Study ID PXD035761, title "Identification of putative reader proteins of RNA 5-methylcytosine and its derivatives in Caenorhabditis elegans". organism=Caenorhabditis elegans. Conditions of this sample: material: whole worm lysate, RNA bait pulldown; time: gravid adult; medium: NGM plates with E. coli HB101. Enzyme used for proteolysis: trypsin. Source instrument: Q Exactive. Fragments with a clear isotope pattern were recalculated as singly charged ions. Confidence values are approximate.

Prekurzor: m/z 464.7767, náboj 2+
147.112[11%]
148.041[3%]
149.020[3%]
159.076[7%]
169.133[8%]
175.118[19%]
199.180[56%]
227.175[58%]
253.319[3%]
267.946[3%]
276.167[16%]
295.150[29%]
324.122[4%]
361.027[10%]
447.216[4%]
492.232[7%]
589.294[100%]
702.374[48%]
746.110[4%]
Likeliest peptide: IIIPSETR (near certain, 99%)
Molecular formula: C41H73N11O13
Theoretical neutral mass: 927.5389 Da
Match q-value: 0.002
Protein match: Propionyl-CoA carboxylase beta chain, mitochondrial (pccb-1, Q20676)
Species: Caenorhabditis elegans
Observed mass: 927.539 Da
Peak identities:
147.112[11%] = ?
148.041[3%] = ?
149.020[3%] = ?
159.076[7%] = ?
169.133[8%] = ?
175.118[19%] = y_1
199.180[56%] = a_2
227.175[58%] = b_2
253.319[3%] = ?
267.946[3%] = ?
276.167[16%] = y_2
295.150[29%] = y_5²⁺
324.122[4%] = ?
361.027[10%] = ?
447.216[4%] = ?
492.232[7%] = ?
589.294[100%] = y_5
702.374[48%] = y_6
746.110[4%] = ?